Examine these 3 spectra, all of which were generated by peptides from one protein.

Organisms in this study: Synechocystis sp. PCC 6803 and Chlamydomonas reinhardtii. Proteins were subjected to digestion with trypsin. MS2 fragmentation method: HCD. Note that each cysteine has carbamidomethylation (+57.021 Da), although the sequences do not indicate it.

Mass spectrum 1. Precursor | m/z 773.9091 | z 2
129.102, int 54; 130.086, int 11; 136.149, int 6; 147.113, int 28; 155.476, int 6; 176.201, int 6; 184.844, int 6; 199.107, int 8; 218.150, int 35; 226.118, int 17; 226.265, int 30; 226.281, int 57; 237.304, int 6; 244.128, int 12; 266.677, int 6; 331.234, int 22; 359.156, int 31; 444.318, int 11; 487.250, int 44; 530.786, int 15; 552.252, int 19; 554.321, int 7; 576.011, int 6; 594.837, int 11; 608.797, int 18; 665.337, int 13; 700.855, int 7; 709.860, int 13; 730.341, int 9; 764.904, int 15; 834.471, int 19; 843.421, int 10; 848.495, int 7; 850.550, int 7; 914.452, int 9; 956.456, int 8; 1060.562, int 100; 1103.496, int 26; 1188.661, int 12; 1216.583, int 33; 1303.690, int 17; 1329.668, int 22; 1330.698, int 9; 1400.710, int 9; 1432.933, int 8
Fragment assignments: 147.113 = y1, 218.150 = y2, 331.234 = y3, 444.318 = y4, 834.471 = y8, 1060.562 = y10, 530.786 = y10++, 1188.661 = y11, 594.837 = y11++, 1303.690 = y12, 709.860 = y13++, 244.128 = b2, 359.156 = b3, 487.250 = b4, 1103.496 = b10, 552.252 = b10++, 1216.583 = b11, 608.797 = b11++, 1329.668 = b12, 665.337 = b12++, 1400.710 = b13, 700.855 = b13++, 129.102 = y1-H2O, 130.086 = y1-NH3, 226.118 = b2-H2O, 764.904 = parent-H2O++
Best candidate: KDDKPEGGFEILAK
Estimated confidence: 0.99

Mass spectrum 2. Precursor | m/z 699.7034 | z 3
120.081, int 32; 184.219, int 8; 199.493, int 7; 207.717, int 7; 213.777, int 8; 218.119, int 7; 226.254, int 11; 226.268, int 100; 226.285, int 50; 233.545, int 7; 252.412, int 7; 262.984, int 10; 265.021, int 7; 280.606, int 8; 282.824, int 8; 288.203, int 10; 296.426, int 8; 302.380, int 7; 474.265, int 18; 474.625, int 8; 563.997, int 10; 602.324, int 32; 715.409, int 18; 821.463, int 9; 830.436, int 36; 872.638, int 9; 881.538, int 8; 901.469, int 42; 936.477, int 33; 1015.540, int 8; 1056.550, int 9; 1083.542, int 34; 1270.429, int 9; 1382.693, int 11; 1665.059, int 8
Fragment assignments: 288.203 = y2, 474.265 = y4, 602.324 = y5, 715.409 = y6, 830.436 = y7, 901.469 = y8, 936.477 = b9, 1083.542 = b10, 1382.693 = b13, 120.081 = imm F
Best candidate: LVVVHSDADFLADIQGELR
Estimated confidence: 0.99

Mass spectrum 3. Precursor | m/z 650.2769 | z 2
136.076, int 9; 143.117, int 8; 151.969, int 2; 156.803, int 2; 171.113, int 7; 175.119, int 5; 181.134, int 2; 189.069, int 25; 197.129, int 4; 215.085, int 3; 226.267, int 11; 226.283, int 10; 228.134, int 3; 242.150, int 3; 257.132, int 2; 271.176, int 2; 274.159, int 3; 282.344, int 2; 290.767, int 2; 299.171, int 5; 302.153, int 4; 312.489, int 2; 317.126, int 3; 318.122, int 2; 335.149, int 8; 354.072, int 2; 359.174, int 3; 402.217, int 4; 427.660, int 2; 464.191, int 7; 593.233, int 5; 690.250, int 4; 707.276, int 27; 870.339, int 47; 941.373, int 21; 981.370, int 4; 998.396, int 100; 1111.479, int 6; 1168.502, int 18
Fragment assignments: 175.119 = y1, 335.149 = y2, 464.191 = y3, 593.233 = y4, 707.276 = y5, 870.339 = y6, 941.373 = y7, 998.396 = y8, 1111.479 = y9, 1168.502 = y10, 189.069 = b2, 302.153 = b3, 359.174 = b4, 318.122 = y2-NH3, 690.250 = y5-NH3, 981.370 = y8-NH3, 274.159 = a3, 143.117 = int. GI-CO, 171.113 = int. GI, 228.134 = int. GIG, 242.150 = int. IGA, 299.171 = int. GIGA, 136.076 = imm Y
Best candidate: MGIGAYNEECR
Estimated confidence: 0.99

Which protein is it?
isoleucine--tRNA ligase (CHLRE_16g651750v5, A8J9F3, Chlamydomonas reinhardtii).

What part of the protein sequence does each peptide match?
MGIGAYNEECR (114-124), KDDKPEGGFEILAK (283-296), LVVVHSDADFLADIQGELR (870-888).

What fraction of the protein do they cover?
44 of 1177 residues (4%).